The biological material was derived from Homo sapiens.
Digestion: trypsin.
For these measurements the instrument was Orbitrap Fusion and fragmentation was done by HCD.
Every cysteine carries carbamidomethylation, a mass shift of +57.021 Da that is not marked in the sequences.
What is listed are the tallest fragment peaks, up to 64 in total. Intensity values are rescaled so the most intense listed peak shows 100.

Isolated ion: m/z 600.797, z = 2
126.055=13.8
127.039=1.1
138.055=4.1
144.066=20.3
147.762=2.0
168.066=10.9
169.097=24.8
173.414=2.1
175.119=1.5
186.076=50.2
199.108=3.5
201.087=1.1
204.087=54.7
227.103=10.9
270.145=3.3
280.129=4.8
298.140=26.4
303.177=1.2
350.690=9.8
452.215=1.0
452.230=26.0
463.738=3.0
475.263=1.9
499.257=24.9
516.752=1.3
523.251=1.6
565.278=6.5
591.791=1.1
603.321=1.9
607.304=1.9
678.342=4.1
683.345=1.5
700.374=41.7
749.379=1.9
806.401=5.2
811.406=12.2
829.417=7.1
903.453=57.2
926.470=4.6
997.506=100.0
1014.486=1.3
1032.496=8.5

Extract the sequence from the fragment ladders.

Neutral mass 1199.579 Da (precursor m/z 600.797, 2+).

y-ion ladder, read starting at the C-terminus, from H2O plus a proton (19.018):
y1 175.119: +156.101 = R
y2 303.177: +128.058 = Q
y3 607.304: +304.127 = T(+203.08)
y4 678.342: +71.038 = A
y5 749.379: +71.037 = A
y6 806.401: +57.022 = G
y7 903.453: +97.052 = P
y8 1032.496: +129.043 = E
Going from the last y ion to the whole peptide (MH+): 168.09 = possibly A + P

Series: b; read from: N-terminus; start: a proton (1.007):
b2 169.097: +168.090 = possibly A + P
b3 298.140: +129.043 = E
b5 452.215: +154.075 = possibly G + P
b6 523.251: +71.036 = A

These steps get as far as <168.090>EPGAAT[+203.0794]QR, leaving the gaps open.

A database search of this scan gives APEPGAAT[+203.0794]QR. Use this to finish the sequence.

AP weighs 168.090, for the gap of 168.090.
The peptide's calculated mass is 1199.578 Da.

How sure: high, 90%
Peak labels: 903.453 [y7+], 298.140 [b3+], 452.230 [y7++], 169.097 [b2+], 1032.496 [y8+], 565.278 [y9++], 806.401 [y6+], 280.129 [b3-H2O+], 678.342 [y4+], 270.145 [a3+], 607.304 [y3+], 749.379 [y5+], 523.251 [b6+], 175.119 [y1+], 1014.486 [y8-H2O+], 516.752 [y8++], 303.177 [y2+], 591.791 [p-H2O++], 452.215 [b5+]